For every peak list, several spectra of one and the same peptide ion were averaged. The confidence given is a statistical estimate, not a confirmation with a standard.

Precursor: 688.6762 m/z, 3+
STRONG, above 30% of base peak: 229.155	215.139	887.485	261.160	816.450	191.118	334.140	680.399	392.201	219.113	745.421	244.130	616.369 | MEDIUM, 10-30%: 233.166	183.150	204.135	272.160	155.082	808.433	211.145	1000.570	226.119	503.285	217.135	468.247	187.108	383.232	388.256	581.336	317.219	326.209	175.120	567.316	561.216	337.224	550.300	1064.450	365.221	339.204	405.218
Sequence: FADVAC[Cysteinyl]AGPLLAAELDALGK
Assignment confidence: high
Cleavages seen: 10 of 19 | From protein: Phosphoglycerate kinase (pgk, P0A799)
Ions assigned:
187.108,y2-NH3
191.118,a2
204.135,y2
219.113,b2
226.119,internal AGP
317.219,y3
334.140,b3
339.204,internal AGPL
388.256,y4
503.285,y5
616.369,y6
816.450,y8
887.485,y9
1000.570,y10
1064.450,b10

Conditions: The sample was sourced from Escherichia coli. Fragmentation by HCD.